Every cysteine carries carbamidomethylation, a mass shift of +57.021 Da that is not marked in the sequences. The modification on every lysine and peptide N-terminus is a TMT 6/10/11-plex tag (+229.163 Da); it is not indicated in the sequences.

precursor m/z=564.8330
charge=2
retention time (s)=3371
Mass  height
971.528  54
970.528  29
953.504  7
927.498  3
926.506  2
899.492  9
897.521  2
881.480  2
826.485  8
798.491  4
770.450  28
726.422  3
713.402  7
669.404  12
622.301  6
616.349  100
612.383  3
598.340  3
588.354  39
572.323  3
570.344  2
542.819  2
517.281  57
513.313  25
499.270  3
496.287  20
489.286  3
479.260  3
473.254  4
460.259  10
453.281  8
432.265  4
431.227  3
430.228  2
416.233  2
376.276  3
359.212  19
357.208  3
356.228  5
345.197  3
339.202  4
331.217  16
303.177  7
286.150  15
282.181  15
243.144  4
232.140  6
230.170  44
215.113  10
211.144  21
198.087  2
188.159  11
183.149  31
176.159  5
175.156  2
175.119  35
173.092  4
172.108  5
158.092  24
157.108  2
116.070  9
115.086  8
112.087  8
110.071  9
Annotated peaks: 112.09 imm R-NH3; 157.11 y1-H2O; 158.09 y1-NH3; 175.12 y1; 183.15 int. PI-CO; 211.14 int. PI; 215.11 y2-NH3; 230.17 tag ion; 232.14 y2; 282.18 int. PIA; 286.15 y3-NH3; 303.18 y3; 331.22 a1; 339.20 int. PIAG; 359.21 b1; 432.27 a2; 460.26 b2; 489.29 a3; 496.29 y5-NH3; 499.27 b3-H2O; 513.31 y5; 517.28 b3; 588.35 a4; 598.34 b4-H2O; 612.38 y6; 616.35 b4; 669.40 y7; 713.40 b5; 770.45 y8; 798.49 a6; 826.49 b6; 897.52 b7
Potential peptides:
#1 ETGVPIAGR | 99%
Modified residues: only the fixed ones
Calculated mass: 1127.6502 Da
Error: +1.1 ppm
Explained intensity: 73%
Source protein: C-1-tetrahydrofolate synthase, cytoplasmic (MTHFD1, P11586)
Protein's organism: Homo sapiens
Precursor neutral mass: 1127.651 Da
Residues whose order the peaks leave open: none

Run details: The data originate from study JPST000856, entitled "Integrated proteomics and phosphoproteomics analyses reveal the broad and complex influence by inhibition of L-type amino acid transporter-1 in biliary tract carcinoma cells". Species: Homo sapiens. The sample: strain: KKU-213; material: biliary tract cancer cells; extract: whole proteome. Proteins were cut into peptides with trypsin. What were the spectra measured on? Q Exactive.